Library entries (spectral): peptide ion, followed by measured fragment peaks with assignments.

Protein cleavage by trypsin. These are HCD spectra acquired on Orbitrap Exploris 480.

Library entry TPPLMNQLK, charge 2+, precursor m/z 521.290
101.071 13 imm(Q)
112.087 14
120.081 11
129.102 51 y1-H2O
130.086 10 y1-NH3
136.076 51
147.113 26 y1
171.113 58 a2
175.119 69
180.102 13
183.113 14
186.124 9
187.144 41
199.108 22 b2
200.139 13
201.123 21
211.107 14
215.138 9
228.134 100
229.116 24
235.107 9
249.160 20
260.197 19 y2
262.118 26
272.190 68
327.202 8
358.218 9
375.204 14
406.238 11
407.749 28
422.242 15 y7++
464.769 45
470.252 22
470.766 48 y8++
482.225 8
490.236 8
499.246 11
504.284 15
512.306 13
512.800 34
526.346 9
543.372 28
555.232 16
617.365 16
633.338 14 y5
641.372 11
658.397 10
667.828 8
668.325 14
698.395 41
701.417 10
715.421 31
746.424 13 y6
761.454 8
783.346 27
797.465 32
812.451 13
814.488 18
815.498 29
829.477 19
843.474 81 y7
867.503 30
885.518 22
911.512 15
Reliability: 99%

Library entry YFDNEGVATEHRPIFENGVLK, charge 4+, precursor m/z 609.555
102.055 6 imm(E)
120.081 30 imm(F)
129.102 15 y1-H2O
130.086 6 y1-NH3
136.076 78 imm(Y)
147.113 13 y1
159.076 6
169.133 28
171.149 6
175.119 5
187.144 6
197.128 18
223.108 7
226.118 4
230.077 7
251.102 4
260.197 7 y2
283.144 24 a2
284.158 5
297.192 4
330.144 9
387.219 37
419.229 6
447.222 6
485.278 6
495.286 6
510.258 10
513.287 5
537.626 5 y14+++
545.289 14
577.311 11
600.810 4
606.267 5
641.341 5
655.374 8 y11++
676.362 7
690.393 16
703.354 4
709.026 6 y19+++
719.350 6
719.890 5 y12++
720.380 5
758.387 5
770.419 14 y13++
773.430 100
780.360 6
803.477 7
805.936 33 y14++
811.442 5
829.447 5
832.436 7
855.474 5 y15++
872.505 4
883.983 21 y16++
890.508 9
893.445 9
940.488 5
948.498 7 y17++
969.552 14
991.557 5
992.496 5
1005.522 4 y18++
1018.532 7
1019.522 5
Reliability: 99%

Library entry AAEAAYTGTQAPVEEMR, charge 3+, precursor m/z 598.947
101.071 56 imm(Q)
102.055 7 imm(E)
104.053 13 imm(M)
115.086 14 a2
129.066 52
129.102 36
136.076 27 imm(Y)
143.081 20 b2
147.112 18
157.134 12
175.119 33 y1
187.072 11
205.064 7
230.077 15
244.093 23
272.124 10 b3
290.146 13
313.113 9
320.091 11
341.107 7
380.686 21 y6++
391.195 51
398.128 24
414.199 7 b5
475.789 14
504.278 63
533.202 15
533.303 8
561.194 12
562.200 13
564.243 12 y4
566.265 7
589.288 13
589.785 17
590.305 12
595.346 11
617.361 78
618.365 100
627.381 13
645.332 14
646.337 18
663.314 8 y5
675.293 8
708.426 9
755.442 22
760.366 71 y6
776.375 10
777.376 14
780.427 18
781.426 50
822.473 22
826.480 24
831.402 20 y7
837.446 26
838.448 69
876.446 8
935.467 9
951.497 8
952.492 30
1038.515 7
1050.495 22
1065.601 8
1066.548 7
1067.517 25
Reliability: 99%